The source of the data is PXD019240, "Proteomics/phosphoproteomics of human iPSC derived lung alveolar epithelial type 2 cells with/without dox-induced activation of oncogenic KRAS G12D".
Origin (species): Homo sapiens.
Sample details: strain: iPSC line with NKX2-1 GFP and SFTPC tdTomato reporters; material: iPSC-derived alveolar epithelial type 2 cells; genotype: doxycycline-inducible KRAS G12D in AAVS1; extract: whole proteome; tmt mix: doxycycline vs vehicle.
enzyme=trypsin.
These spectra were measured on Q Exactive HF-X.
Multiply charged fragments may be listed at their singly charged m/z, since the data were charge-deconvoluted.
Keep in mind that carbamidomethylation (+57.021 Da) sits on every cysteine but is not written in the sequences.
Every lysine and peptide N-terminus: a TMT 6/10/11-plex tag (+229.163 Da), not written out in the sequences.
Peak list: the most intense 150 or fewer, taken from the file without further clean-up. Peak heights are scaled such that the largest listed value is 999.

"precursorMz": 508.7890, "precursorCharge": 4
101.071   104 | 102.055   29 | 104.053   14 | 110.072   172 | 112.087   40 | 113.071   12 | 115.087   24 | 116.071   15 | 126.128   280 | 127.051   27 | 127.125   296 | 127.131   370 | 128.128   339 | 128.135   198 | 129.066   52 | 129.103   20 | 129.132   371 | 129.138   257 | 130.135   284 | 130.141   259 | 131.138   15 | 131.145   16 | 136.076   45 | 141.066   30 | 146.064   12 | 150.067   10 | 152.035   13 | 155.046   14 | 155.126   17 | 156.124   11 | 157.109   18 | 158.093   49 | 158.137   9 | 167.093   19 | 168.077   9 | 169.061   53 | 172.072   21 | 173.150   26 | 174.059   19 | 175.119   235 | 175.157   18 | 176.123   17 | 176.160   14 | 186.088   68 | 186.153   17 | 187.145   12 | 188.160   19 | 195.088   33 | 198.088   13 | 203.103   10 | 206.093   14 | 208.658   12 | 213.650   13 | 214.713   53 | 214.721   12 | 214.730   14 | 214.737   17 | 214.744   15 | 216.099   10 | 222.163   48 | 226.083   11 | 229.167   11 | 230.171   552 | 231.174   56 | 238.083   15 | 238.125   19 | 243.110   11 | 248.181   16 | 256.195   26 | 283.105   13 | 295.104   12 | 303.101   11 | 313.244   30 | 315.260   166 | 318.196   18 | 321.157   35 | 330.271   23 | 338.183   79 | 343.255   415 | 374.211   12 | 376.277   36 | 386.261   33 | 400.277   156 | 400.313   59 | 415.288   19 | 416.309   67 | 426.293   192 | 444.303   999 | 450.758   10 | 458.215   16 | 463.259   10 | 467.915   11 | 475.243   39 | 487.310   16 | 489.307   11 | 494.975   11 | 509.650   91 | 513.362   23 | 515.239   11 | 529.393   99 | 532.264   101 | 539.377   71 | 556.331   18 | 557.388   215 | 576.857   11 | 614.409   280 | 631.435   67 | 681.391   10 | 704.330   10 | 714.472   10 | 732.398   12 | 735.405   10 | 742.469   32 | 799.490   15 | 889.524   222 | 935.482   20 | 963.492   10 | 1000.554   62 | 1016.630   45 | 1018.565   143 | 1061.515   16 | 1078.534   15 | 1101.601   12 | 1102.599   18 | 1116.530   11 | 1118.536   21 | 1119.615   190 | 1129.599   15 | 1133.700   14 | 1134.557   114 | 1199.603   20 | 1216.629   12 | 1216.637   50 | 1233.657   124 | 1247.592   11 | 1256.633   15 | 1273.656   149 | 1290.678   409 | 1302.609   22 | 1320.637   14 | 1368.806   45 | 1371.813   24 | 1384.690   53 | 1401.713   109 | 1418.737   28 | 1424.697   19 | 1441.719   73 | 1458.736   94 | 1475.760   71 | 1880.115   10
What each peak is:
101.07,imm. Q
102.06,imm. E
110.07,imm. H
112.09,imm. R-NH3
126.13,reporter ion
127.13,reporter ion
127.13,reporter ion
128.13,reporter ion
128.14,reporter ion
129.13,reporter ion
129.14,reporter ion
130.14,reporter ion
130.14,reporter ion
131.14,reporter ion
131.15,reporter ion
136.08,imm. Y
157.11,y1-H2O
158.09,y1-NH3
167.09,internal-GH-CO
172.07,internal-GN
175.12,y1
176.12,y1 isotope
186.09,internal-GQ
195.09,internal-GH
198.09,internal-NT-H2O
216.10,internal-NT
230.17,cleaved tag
231.17,cleaved tag isotope
238.13,y3++
243.11,internal-GQG
315.26,a1
321.16,y2-NH3
338.18,y2
343.26,b1
415.29,internal-KG
416.31,a2
426.29,b2-H2O
444.30,b2
458.22,y3-NH3
475.24,y3
487.31,internal-EK
515.24,y4-NH3
529.39,a3
532.26,y4
539.38,b3-H2O
557.39,b3
614.41,b4
681.39,internal-EKGH
714.47,a5
742.47,b5
799.49,b6
889.52,y5
1000.55,y6-H2O
1018.57,y6
1101.60,y7-H2O
1119.62,y7
1216.64,y8-NH3
1233.66,y8
1273.66,y9-NH3
1290.68,y9
1401.71,y10-NH3
1418.74,y10
1458.74,y11-NH3
1475.76,y11
Assignment: ITIGQGNTEKGHYR (99%)
Modified residues: only the fixed ones | Elemental formula: C83[13C]8H148N24[15N]2O26 | Monoisotopic mass: 2031.1267 Da | Error: +0.1 ppm | Source protein: Monofunctional C1-tetrahydrofolate synthase, mitochondrial (MTHFD1L, Q6UB35) | Taxon: Homo sapiens | Precursor neutral mass: 2031.127 Da | Order taken from the database: none